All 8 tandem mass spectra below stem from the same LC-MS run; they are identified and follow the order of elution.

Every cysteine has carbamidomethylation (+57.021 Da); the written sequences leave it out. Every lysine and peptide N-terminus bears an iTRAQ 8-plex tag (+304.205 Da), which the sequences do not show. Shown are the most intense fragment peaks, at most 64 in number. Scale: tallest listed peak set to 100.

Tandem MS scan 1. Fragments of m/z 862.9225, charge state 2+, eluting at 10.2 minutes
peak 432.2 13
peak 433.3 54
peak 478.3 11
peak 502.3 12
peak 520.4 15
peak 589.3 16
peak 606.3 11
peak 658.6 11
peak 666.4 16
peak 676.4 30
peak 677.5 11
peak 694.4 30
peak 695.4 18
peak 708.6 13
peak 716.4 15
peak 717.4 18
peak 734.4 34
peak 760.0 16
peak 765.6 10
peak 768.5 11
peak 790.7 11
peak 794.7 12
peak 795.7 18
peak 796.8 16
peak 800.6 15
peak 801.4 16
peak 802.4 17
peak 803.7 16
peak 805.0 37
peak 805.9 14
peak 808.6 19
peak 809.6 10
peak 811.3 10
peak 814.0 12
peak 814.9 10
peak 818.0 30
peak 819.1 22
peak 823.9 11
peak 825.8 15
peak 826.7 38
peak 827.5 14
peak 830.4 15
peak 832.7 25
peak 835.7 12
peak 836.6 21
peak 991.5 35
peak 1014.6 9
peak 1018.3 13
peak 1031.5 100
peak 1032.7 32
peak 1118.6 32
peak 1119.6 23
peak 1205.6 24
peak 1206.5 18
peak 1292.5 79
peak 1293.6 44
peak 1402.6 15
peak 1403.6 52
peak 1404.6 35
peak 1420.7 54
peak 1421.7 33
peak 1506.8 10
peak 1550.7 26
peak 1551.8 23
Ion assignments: 478.3 (y4) | 606.3 (y5) | 734.4 (y6) | 432.2 (y7++) | 1031.5 (y9) | 1118.6 (y10) | 1205.6 (y11) | 1292.5 (y12) | 433.3 (b1) | 520.4 (b2) | 694.4 (b4) | 991.5 (b7) | 1550.7 (b12) | 716.4 (y6-H2O) | 502.3 (b2-H2O) | 676.4 (b4-H2O) | 666.4 (a4) | 589.3 (y5-NH3 or b3-H2O) | 677.5 (b4-H2O M+1) | 695.4 (b4 M+1) | 1032.7 (y9 M+1) | 1206.5 (y11 M+1) | 1293.6 (y12 M+1) | 1551.8 (b12 M+1)
Best candidate: QSSSPAEQQTSDR
P(correct): 99%
Intensity explained: 48%
Protein match: Midasin (Mdn1, A0A0G2K9L9)
Residues whose order the peaks leave open: P5-A6, T10-D12

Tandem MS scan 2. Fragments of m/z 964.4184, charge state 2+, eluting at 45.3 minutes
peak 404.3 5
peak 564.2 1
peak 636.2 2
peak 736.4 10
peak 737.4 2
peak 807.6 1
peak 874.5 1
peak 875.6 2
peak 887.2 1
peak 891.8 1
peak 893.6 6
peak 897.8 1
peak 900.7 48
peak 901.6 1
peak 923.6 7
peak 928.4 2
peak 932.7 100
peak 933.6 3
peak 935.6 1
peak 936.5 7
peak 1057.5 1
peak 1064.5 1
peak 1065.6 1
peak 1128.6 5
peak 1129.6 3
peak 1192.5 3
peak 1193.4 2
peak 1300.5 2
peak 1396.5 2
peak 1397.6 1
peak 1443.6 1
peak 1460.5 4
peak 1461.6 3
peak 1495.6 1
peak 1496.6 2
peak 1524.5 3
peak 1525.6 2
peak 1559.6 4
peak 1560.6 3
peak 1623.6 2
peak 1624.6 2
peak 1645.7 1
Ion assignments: 1192.5 (y9) | 1524.5 (y12) | 404.3 (b1) | 736.4 (b4) | 936.5 (b6) | 737.4 (b4 M+1) | 1193.4 (y9 M+1) | 1525.6 (y12 M+1)
Best candidate: VCGDAECSM[+15.9949]LM[+15.9949]YR
P(correct): 90%
Intensity explained: 13%
Residues whose order the peaks leave open: C2-D4, A5-E6, C7-R13

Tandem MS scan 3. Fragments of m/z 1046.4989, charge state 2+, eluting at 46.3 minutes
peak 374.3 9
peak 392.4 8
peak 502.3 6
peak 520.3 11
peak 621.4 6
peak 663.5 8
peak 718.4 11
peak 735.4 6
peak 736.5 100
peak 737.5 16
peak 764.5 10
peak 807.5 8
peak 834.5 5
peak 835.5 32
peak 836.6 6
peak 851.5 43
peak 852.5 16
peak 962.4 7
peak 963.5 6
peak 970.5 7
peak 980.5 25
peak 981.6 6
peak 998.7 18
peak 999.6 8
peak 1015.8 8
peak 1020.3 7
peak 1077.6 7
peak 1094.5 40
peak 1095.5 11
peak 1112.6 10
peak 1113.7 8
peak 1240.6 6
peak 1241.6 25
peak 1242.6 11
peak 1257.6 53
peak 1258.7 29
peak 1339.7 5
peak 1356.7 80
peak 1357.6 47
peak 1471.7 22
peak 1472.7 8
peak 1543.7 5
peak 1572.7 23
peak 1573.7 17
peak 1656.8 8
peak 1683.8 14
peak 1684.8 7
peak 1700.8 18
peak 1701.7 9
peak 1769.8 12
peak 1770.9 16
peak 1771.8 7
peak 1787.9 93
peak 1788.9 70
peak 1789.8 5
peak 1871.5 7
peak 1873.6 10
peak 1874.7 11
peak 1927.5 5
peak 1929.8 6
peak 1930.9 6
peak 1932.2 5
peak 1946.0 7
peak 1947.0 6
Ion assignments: 663.5 (y5) | 764.5 (y6) | 851.5 (y7) | 1094.5 (y9) | 1257.6 (y10) | 1356.7 (y11) | 1471.7 (y12) | 1572.7 (y13) | 1700.8 (y14) | 392.4 (b1) | 520.3 (b2) | 621.4 (b3) | 736.5 (b4) | 835.5 (b5) | 998.7 (b6) | 1112.6 (b7) | 1241.6 (b8) | 1543.7 (b11) | 1656.8 (b12) | 834.5 (y7-NH3) | 962.4 (y8-H2O) | 1077.6 (y9-NH3) | 1240.6 (y10-NH3) | 1339.7 (y11-NH3) | 1683.8 (y14-NH3) | 502.3 (b2-H2O) | 718.4 (b4-H2O) | 807.5 (a5) | 970.5 (a6) | 980.5 (y8 or b6-H2O) | 737.5 (b4 M+1) | 836.6 (b5 M+1) | 852.5 (y7 M+1) | 999.6 (b6 M+1) | 1095.5 (y9 M+1) | 1113.7 (b7 M+1) | 1242.6 (b8 M+1) | 1258.7 (y10 M+1) | 1357.6 (y11 M+1) | 1472.7 (y12 M+1) | 1573.7 (y13 M+1) | 1684.8 (y14-NH3 M+1) | 1701.7 (y14 M+1)
Best candidate: SQTDVYNESTNLTCR
P(correct): 99%
Intensity explained: 72%
Protein match: Spastin (Spast, A0A0G2K590)
Residues whose order the peaks leave open: T13-R15

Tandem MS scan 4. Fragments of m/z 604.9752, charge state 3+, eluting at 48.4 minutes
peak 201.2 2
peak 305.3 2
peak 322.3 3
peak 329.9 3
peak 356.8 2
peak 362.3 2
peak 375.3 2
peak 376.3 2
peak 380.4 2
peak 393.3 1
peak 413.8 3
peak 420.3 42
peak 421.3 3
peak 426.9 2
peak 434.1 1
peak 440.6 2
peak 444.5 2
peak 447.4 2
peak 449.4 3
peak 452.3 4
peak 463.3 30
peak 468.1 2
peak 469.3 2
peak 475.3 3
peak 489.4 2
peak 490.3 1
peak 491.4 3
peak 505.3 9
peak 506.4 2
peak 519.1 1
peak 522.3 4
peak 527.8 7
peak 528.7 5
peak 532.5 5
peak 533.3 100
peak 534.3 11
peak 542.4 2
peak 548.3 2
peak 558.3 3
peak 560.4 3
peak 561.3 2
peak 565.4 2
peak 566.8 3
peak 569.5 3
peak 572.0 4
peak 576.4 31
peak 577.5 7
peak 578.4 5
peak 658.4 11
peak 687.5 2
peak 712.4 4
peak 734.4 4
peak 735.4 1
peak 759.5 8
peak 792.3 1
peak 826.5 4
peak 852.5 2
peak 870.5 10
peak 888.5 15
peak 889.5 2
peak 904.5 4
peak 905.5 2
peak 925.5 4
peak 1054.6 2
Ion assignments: 658.4 (y6) | 329.9 (y6++) | 759.5 (y7) | 888.5 (y8) | 452.3 (b1) | 565.4 (b2) | 712.4 (b3) | 826.5 (b4) | 925.5 (b5) | 463.3 (b5++) | 527.8 (b6++) | 870.5 (y8-H2O) | 889.5 (y8 M+1)
Best candidate: M[+15.9949]LM[+15.9949]NVETPADVTR
P(correct): 90%
Intensity explained: 25%
Residues whose order the peaks leave open: P8-R13

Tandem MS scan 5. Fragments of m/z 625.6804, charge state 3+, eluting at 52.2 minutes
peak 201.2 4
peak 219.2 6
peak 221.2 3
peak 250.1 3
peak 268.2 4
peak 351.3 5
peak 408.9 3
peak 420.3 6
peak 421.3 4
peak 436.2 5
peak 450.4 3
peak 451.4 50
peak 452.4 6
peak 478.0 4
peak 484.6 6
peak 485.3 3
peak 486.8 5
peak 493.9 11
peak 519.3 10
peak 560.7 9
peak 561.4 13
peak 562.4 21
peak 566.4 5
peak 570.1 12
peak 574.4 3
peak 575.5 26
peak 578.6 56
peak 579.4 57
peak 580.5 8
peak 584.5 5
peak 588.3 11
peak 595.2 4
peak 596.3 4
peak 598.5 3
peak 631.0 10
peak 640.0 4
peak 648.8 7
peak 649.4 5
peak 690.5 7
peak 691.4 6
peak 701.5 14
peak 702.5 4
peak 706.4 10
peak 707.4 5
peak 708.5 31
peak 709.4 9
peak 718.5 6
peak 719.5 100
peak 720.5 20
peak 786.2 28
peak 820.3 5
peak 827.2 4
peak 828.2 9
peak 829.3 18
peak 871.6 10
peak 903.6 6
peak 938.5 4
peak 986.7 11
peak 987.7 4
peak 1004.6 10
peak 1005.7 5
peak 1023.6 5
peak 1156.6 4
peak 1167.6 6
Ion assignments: 451.4 (y1) | 579.4 (y2) | 708.5 (y3) | 871.6 (y4) | 486.8 (y5++) | 1156.6 (y7) | 420.3 (b1) | 519.3 (b2) | 719.5 (b4) | 408.9 (b5++) | 903.6 (b6) | 1004.6 (b7) | 1167.6 (b8) | 584.5 (b8++) | 561.4 (y2-H2O) | 562.4 (y2-NH3) | 690.5 (y3-H2O) | 570.1 (y7-H2O++) | 588.3 (b3-H2O) | 701.5 (b4-H2O) | 493.9 (b7-H2O++) | 575.5 (b8-H2O++) | 640.0 (b9-H2O++) | 578.6 (y7++ or a3) | 580.5 (y2 M+1) | 702.5 (b4-H2O M+1) | 709.4 (y3 M+1) | 720.5 (b4 M+1) | 1005.7 (b7 M+1)
Best candidate: DVSLPSTYEQK
P(correct): 99%
Intensity explained: 70%
Residues whose order the peaks leave open: S3-L4

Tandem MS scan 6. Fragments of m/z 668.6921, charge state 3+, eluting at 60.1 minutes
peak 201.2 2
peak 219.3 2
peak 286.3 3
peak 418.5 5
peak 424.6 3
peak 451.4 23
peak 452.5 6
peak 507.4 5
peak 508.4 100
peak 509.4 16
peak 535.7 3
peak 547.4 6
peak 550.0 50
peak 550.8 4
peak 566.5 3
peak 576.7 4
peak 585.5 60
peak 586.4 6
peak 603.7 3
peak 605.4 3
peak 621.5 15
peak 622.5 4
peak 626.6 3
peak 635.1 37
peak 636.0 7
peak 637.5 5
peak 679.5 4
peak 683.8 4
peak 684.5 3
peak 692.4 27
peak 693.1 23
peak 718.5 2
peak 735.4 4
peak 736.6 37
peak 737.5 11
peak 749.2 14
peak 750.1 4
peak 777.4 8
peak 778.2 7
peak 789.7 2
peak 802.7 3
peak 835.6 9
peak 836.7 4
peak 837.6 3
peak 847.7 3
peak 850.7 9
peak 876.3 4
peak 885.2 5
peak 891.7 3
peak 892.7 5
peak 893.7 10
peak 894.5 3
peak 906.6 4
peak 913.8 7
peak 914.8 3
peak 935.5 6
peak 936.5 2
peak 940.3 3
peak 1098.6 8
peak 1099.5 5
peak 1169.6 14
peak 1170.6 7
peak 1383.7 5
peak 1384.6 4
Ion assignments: 451.4 (y1) | 508.4 (y2) | 621.5 (y3) | 736.6 (y4) | 835.6 (y5) | 906.6 (y6) | 547.4 (b2) | 935.5 (b5) | 1098.6 (b6) | 550.0 (b6++) | 1169.6 (b7) | 585.5 (b7++) | 635.1 (b8++) | 1383.7 (b9) | 692.4 (b9++) | 749.2 (b10++) | 718.5 (y4-H2O) | 452.5 (y1 M+1) | 509.4 (y2 M+1) | 622.5 (y3 M+1) | 737.5 (y4 M+1) | 836.7 (y5 M+1) | 936.5 (b5 M+1) | 1099.5 (b6 M+1) | 1170.6 (b7 M+1) | 1384.6 (b9 M+1)
Best candidate: LENCNYAVDLGK
P(correct): 99%
Intensity explained: 73%
Residues whose order the peaks leave open: L1-E2, N3-N5

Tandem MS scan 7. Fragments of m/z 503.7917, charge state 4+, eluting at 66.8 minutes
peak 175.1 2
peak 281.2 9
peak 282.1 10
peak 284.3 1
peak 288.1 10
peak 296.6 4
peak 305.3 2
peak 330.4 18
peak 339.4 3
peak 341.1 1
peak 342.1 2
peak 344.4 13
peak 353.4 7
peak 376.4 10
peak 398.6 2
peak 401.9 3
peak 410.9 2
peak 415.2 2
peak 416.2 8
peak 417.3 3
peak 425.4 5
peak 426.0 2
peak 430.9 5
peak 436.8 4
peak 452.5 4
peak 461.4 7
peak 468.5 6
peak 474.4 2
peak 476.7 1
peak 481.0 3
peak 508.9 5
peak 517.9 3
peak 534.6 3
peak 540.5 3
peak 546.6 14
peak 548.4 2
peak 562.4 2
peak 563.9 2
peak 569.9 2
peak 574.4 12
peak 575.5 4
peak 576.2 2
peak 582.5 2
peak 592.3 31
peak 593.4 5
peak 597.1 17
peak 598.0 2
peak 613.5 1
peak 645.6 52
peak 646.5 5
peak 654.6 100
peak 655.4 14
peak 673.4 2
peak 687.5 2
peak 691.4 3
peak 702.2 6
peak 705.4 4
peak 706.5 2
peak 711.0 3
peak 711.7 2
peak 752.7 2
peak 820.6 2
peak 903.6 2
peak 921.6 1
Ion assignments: 288.1 (y2) | 597.1 (y7++) | 654.6 (y8++) | 711.0 (y9++) | 376.4 (b1) | 592.3 (b3) | 705.4 (b4) | 461.4 (b6++) | 517.9 (b7++) | 645.6 (y8-H2O++) | 574.4 (b3-H2O) | 546.6 (y6++ or y11+++) | 575.5 (b3-H2O M+1) | 593.4 (b3 M+1) | 706.5 (b4 M+1)
Best candidate: ADTIDTIEKEIR
P(correct): 99%
Intensity explained: 59%
Protein match: Ubiquitin carboxyl-terminal hydrolase 15 (Usp15, Q9R085)
Residues whose order the peaks leave open: D2-T3, E8-E10, I11-R12

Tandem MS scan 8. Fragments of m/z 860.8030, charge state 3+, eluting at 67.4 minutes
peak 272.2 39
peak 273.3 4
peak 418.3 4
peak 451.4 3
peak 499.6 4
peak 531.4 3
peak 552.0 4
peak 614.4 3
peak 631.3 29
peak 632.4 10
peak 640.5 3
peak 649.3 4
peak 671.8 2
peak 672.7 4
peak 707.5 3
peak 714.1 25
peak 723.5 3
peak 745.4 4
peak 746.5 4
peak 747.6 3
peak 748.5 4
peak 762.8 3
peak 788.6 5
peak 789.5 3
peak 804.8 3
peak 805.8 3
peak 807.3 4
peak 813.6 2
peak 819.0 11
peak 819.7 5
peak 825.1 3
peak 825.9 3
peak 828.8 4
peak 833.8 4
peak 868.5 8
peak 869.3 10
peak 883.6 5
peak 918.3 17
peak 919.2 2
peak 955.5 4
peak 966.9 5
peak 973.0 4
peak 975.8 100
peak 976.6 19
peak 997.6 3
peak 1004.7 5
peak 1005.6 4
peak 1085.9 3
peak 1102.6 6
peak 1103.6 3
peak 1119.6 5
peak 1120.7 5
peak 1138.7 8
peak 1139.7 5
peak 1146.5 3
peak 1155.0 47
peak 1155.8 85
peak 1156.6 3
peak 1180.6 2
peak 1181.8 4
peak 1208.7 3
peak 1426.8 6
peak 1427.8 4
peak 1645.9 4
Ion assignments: 272.2 (y2) | 631.3 (y5) | 707.5 (b3) | 1426.8 (b7) | 714.1 (b7++) | 819.0 (b9++) | 868.5 (b10++) | 918.3 (b11++) | 975.8 (b12++) | 1155.0 (b15++) | 614.4 (y5-NH3) | 632.4 (y5 M+1) | 1427.8 (b7 M+1)
Best candidate: CEIKGTEPIVVDPFDPR
P(correct): 99%
Intensity explained: 51%
Protein match: E3 ubiquitin-protein ligase CBL (Cbl, A0A8I6G3R2)
Residues whose order the peaks leave open: C1-I3, K4-E7, P8-I9, P13-D15, P16-R17

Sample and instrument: The biological material was derived from Rattus rattus. Sample details: material: INS-1E insulinoma cells; strain: INS-1E. The protein sample was treated with trypsin for digestion. The peptide ions were fragmented by CID; the mass spectrometer was LTQ Orbitrap Velos. Fragment tolerance: 0.5 m/z.